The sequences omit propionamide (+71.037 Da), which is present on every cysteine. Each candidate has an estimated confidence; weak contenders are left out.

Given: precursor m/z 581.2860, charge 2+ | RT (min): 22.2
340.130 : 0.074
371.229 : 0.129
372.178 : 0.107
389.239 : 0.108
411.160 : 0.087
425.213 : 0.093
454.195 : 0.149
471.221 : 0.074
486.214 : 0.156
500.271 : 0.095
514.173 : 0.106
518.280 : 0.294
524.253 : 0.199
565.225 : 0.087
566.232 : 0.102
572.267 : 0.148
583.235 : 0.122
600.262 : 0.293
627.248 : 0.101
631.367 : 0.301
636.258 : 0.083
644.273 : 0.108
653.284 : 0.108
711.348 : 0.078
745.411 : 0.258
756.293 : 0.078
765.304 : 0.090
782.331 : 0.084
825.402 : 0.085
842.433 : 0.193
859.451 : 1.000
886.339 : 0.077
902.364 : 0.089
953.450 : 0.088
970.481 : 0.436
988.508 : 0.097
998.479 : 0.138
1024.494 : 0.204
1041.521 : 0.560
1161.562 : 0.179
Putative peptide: CQNNLEEIK, 99%
Molecular formula: C47H80N14O18S | Calculated monoisotopic mass: 1160.5496 Da | Protein match: Dystonin (DST, Q03001) | Residues: 4974-4982 | Organism: Homo sapiens | Observed mass: 1160.557 Da
Fragment ions:
y3-H2O: 371.229
LEE internal: 372.178
y3: 389.239
NNLE internal: 471.221
y4-H2O: 500.271
b4-NH3: 514.173
y4: 518.280
parent-H2O²⁺: 572.267
b5-NH3: 627.248
y5: 631.367
b5: 644.273
y6: 745.411
b6-NH3: 756.293
y7-NH3: 842.433
y7: 859.451
b7: 902.364
y8-NH3: 970.481
parent: 1161.562

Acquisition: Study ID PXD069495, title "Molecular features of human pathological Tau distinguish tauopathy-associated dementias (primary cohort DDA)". organism=Homo sapiens. Conditions of this sample: material: cerebral cortex; clinical group: chronic traumatic encephalopathy; extract: sarkosyl-insoluble fraction. The proteins underwent trypsin digestion. The measurements were made on timsTOF Pro.